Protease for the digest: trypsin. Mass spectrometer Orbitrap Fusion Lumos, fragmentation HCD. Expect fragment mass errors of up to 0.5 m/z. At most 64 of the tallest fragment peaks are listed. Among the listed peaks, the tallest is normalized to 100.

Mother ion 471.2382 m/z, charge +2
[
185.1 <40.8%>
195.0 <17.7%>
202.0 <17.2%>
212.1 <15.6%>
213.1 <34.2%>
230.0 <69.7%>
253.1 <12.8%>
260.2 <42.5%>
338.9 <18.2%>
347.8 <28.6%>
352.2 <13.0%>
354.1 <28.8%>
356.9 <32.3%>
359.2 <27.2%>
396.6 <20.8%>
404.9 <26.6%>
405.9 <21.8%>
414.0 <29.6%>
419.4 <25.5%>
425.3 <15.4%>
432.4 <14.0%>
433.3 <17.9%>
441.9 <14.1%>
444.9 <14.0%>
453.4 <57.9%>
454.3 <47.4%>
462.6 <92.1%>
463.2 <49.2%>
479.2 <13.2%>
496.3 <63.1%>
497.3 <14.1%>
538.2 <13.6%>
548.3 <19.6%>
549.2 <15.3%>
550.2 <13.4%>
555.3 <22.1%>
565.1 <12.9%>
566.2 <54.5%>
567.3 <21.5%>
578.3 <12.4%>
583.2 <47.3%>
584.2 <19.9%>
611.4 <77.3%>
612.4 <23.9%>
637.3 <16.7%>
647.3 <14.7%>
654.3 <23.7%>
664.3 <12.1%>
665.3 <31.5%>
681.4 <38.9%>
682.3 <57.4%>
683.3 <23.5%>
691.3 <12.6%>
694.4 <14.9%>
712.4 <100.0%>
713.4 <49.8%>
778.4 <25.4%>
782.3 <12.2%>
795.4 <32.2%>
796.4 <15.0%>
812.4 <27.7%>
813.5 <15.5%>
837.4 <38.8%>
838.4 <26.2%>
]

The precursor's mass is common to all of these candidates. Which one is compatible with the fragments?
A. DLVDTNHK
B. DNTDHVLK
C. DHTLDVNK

DNTDHVLK, candidate B. Matching b and y ions: 4 for A, 11 for B and 5 for C.

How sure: very high
Peak assignments:
* 260.2 = y2+
* 359.2 = y3+
* 496.3 = y4+
* 611.4 = y5+
* 712.4 = y6+
* 356.9 = y6++
* 414.0 = y7++
* 230.0 = b2+
* 583.2 = b5+
* 682.3 = b6+
* 795.4 = b7+
* 694.4 = y6-H2O+
* 212.1 = b2-H2O+
* 213.1 = b2-NH3+
* 565.1 = b5-H2O+
* 664.3 = b6-H2O+
* 778.4 = b7-NH3+
* 202.0 = a2+
* 462.6 = p-H2O++
* 497.3 = y4+ iso1
* 584.2 = b5+ iso1
* 612.4 = y5+ iso1
* 683.3 = b6+ iso1
* 713.4 = y6+ iso1
* 796.4 = b7+ iso1